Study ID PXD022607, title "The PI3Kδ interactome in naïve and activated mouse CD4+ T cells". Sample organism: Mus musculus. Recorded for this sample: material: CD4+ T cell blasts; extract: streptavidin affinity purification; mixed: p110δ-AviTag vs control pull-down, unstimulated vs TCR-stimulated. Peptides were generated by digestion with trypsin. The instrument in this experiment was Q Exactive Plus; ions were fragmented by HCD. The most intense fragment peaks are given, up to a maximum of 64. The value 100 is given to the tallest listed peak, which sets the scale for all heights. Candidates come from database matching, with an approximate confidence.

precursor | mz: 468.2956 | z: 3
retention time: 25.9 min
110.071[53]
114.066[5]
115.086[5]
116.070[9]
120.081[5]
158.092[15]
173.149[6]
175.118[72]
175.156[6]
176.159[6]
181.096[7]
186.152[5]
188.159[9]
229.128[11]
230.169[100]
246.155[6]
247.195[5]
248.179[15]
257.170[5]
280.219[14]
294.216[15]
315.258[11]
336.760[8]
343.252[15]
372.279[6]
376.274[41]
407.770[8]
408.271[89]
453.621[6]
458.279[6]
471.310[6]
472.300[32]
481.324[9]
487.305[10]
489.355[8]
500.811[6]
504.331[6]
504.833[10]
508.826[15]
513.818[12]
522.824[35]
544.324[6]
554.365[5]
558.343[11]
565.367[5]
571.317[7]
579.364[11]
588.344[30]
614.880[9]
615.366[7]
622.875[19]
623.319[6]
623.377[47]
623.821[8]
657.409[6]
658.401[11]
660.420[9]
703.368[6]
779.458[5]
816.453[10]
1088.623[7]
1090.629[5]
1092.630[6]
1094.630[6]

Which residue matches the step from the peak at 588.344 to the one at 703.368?
Here the gap is 115.024, a match for aspartate (D) with its residue mass of 115.027.

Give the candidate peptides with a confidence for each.
(tmt)-K(tmt)LDQTIAR
Probability: 99%

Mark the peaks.
158.092: y1-NH3, 175.118: y1, 229.128: y2-NH3, 230.169: tag ion, 246.155: y2, 294.216: b1^2, 408.271: b3^2, 472.300: b4^2, 513.818: b5-H2O^2, 522.824: b5^2, 571.317: y5-NH3, 579.364: b6^2, 588.344: y5, 614.880: b7^2, 703.368: y6, 816.453: y7

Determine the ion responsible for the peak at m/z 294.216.
mz=294.216; ion=b1^2; description=the first residue (K), charge 2+